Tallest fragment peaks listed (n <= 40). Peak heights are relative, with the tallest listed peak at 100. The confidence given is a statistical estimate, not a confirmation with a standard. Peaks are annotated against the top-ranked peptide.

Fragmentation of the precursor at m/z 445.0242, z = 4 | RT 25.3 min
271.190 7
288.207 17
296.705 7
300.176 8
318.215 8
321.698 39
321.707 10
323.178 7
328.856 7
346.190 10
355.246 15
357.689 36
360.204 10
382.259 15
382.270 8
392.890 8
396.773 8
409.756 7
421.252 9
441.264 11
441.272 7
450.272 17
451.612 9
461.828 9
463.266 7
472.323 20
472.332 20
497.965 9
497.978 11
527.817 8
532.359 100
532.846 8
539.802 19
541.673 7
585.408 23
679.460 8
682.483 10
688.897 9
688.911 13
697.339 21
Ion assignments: y2 +LR 288.207, y4 +AI 472.323, y5 +L 585.408, y9²⁺ 532.359, y9³⁺ 355.246, b4²⁺ 300.176, b5²⁺ +D 357.689, b7³⁺ +PR 323.178, b11²⁺ 688.897, b5-NH3 697.339, b8-NH3²⁺ 539.802, internal PRK 382.259
Candidate sequences:
1. (+42.01)-MLRRDPRKPLAILR - 99%
Elemental formula: C78H141N27O18S
Monoisotopic mass: 1776.0669 Da
Precursor error: +0.5 ppm
Intensity explained: 50%
Protein match: Carbonic anhydrase 5A, mitochondrial (Ca5a, P23589)
Protein positions: 1-14
Order not shown by the fragments: M1-R4, P6-R7, K8-P9, L13-R14

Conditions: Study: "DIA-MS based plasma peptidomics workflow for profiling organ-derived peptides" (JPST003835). Organism(s): Mus musculus. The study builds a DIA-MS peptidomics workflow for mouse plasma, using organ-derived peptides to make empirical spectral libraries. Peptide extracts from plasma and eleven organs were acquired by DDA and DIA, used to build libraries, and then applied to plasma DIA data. Conditions of this sample: material: liver; extract: endogenous peptide extract. Protease: none. Mass spectrometer: timsTOF HT.